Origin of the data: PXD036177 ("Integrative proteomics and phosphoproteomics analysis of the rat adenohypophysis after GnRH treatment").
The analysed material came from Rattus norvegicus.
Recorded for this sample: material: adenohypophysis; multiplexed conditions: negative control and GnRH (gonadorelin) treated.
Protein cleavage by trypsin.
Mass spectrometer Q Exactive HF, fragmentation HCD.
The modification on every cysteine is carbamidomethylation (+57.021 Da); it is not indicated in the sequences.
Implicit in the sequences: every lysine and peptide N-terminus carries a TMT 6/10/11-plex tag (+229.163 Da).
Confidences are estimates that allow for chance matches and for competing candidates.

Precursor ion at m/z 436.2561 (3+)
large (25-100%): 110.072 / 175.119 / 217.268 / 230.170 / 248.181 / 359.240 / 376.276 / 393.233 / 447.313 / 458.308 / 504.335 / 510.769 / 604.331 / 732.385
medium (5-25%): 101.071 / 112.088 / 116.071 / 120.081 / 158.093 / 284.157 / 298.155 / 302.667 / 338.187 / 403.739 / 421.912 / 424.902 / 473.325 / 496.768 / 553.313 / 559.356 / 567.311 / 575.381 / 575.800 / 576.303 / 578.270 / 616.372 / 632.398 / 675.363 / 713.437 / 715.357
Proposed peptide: YPNAGAGAK
Estimated confidence: high
Modified residues: only the fixed ones
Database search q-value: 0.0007
Source protein: Glutamyl aminopeptidase (Enpep, P50123)
Residues: 906-914
Peak annotations: intact tag = 230.17; y1 = 376.28; b1 = 393.23; y2 = 447.31; y3 = 504.34; b3 = 604.33; y5 = 632.40; b4 = 675.36; b5-17 = 715.36; b5 = 732.39